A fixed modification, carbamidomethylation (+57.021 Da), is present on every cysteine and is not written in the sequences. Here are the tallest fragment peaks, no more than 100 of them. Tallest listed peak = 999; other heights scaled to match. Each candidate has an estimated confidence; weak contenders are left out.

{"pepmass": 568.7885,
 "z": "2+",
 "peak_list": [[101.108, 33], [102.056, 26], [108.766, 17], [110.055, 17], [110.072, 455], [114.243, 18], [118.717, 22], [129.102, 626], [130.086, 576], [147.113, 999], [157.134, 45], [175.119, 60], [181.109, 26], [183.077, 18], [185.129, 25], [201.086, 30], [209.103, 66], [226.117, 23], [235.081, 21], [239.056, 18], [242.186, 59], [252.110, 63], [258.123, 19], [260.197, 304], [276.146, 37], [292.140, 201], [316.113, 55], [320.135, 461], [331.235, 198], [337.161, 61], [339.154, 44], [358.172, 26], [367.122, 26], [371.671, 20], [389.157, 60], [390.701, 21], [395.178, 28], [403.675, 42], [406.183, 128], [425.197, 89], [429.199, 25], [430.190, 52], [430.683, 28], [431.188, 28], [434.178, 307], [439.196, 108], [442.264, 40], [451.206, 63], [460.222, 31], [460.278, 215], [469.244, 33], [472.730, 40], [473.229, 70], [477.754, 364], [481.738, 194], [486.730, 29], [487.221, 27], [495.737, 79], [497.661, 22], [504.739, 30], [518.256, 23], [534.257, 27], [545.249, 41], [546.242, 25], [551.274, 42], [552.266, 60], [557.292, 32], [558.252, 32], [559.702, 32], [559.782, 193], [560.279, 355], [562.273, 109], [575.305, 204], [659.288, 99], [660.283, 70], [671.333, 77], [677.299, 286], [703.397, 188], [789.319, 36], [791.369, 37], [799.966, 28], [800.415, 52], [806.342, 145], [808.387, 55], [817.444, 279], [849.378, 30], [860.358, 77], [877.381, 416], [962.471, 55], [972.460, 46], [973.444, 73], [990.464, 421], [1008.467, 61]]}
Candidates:
  (pyro)-QAHNKDEALK (prob. 99%)
PTMs: cyclisation to pyroglutamate on the N-terminus; Monoisotopic mass: 1135.5622 Da; Bonds covered: 8 of 9; Source protein: Bacterial regulatory, Fis family protein (C7S16_3404, A0AAW9D4A8); Precursor neutral mass: 1135.562 Da; Residues the ladder does not order: Q1-A2
Marked peaks: 101.108 = imm K, 102.056 = imm E, 110.072 = imm H, 129.102 = y1-H2O, 130.086 = y1-NH3, 147.113 = y1, 157.134 = int(AL-CO), 181.109 = int(AH-CO), 183.077 = b2, 185.129 = int(AL), 201.086 = int(EA), 209.103 = int(AH), 242.186 = y2-H2O, 252.110 = int(HN), 260.197 = y2, 292.140 = a3, 316.113 = int(DEA), 320.135 = b3, 331.235 = y3, 339.154 = b6 2+, 358.172 = int(NKD), 403.675 = b7 2+, 406.183 = a4, 429.199 = int(DEAL), 430.190 = b8-H2O 2+, 430.683 = b8-NH3 2+, 431.188 = b8-NH3 2+ isotope, 434.178 = b4, 439.196 = b8 2+, 442.264 = y4-H2O, 460.278 = y4, 469.244 = y8-NH3 2+, 477.754 = y8 2+, 486.730 = b9-H2O 2+, 487.221 = b9-NH3 2+, 495.737 = b9 2+, 545.249 = b5-NH3, 557.292 = y5-H2O, 559.782 = prec-H2O 2+, 560.279 = prec-NH3 2+, 562.273 = b5, 575.305 = y5, 659.288 = b6-H2O, 677.299 = b6, 703.397 = y6, 789.319 = b7-NH3, 800.415 = y7-NH3, 806.342 = b7, 817.444 = y7, 860.358 = b8-NH3, 877.381 = b8, 962.471 = a9, 972.460 = b9-H2O, 973.444 = b9-NH3, 990.464 = b9

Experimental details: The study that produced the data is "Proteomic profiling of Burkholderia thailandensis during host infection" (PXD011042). The study's record names Homo sapiens and Burkholderia thailandensis. The study applies BONCAT labelling (azidonorleucine incorporated through an engineered methionyl-tRNA synthetase, then biotin click chemistry and streptavidin enrichment) to Burkholderia thailandensis. It profiles the bacterial proteome during infection of A549 human lung epithelial cells and compares it with bacterial monoculture in LB. Input lysates and enriched eluates were analysed, with three biological replicates per condition for the quantitative comparison. Recorded for this sample: extract: total lysate (input); fraction: gel band 9. Digestion of the proteins employed trypsin. Acquired on Q Exactive.